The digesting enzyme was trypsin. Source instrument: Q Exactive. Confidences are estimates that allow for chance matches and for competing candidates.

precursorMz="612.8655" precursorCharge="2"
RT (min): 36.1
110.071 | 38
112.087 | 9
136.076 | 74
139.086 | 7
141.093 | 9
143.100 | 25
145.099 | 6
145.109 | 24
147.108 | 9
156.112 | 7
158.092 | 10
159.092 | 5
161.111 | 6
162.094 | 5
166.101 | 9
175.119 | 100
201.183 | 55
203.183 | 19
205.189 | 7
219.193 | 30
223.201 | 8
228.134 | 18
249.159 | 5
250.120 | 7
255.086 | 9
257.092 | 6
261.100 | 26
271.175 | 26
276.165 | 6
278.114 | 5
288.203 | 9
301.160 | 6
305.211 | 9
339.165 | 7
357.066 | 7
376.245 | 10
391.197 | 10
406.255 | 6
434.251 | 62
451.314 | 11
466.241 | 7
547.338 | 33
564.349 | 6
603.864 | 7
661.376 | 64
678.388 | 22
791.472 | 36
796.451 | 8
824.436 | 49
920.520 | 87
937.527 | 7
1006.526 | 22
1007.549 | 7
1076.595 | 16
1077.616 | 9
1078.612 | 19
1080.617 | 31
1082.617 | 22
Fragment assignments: 175.119 (y1 +R); 288.203 (y2 +L); 564.349 (y4 +YI); 678.388 (y5 +N); 791.472 (y6 +I); 434.251 (b1 +[iTRAQ8plex]-E); 547.338 (b2 +I); 661.376 (b3 +N); 824.436 (b4 +Y); 937.527 (b5 +I); 158.092 (y1-NH3); 271.175 (y2-NH3); 406.255 (a1); 796.451 (a4); 603.864 (prec-H2O^2); 228.134 (int(IN)); 278.114 (int(NY)); 391.197 (int(INY)); 112.087 (Imm-R-NH3); 136.076 (Imm-Y); 305.211 (tag ion)
Rank 1: [iTRAQ8plex]-EINYILR (prob. 0.98)
Elemental formula: C49[13C]7H93N14[15N]O15; Theoretical neutral mass: 1223.7181 Da; Precursor error: -1.3 ppm; Explained intensity: 49%; Bond coverage: 6 of 6; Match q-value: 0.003; Order taken from the database: none